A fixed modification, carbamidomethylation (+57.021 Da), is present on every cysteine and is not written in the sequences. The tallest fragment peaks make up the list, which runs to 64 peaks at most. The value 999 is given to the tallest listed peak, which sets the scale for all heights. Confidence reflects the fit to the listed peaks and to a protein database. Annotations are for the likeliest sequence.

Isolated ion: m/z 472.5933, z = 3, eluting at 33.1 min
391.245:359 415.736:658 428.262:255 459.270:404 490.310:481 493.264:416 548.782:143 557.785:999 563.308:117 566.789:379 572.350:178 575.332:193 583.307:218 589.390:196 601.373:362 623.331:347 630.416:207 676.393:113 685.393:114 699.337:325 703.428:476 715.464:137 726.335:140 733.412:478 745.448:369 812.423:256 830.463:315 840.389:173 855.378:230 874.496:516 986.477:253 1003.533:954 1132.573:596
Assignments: 493.264 = y8-H2O++; 557.785 = y9-H2O++; 566.789 = y9++; 623.331 = y10++; 630.416 = y5; 745.448 = y6; 874.496 = y7; 1003.533 = y8; 1132.573 = y9
Sequence: GLIEEEDEKLLK, probability 0.99
Modifications: none
Error: +1.8 ppm
Bonds covered: 6 of 11
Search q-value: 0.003
Neutral mass: 1414.758 Da
Residues the ladder does not order: G1-L2, E8-K12

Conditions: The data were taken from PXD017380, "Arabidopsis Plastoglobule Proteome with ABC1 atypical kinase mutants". Species: Arabidopsis thaliana. Recorded for this sample: strain: Col-0; time: 2.5 weeks growth; medium: soil, 16 hour photoperiod. The peptides come from proteins digested with trypsin. Tandem mass spectra were obtained on Q Exactive.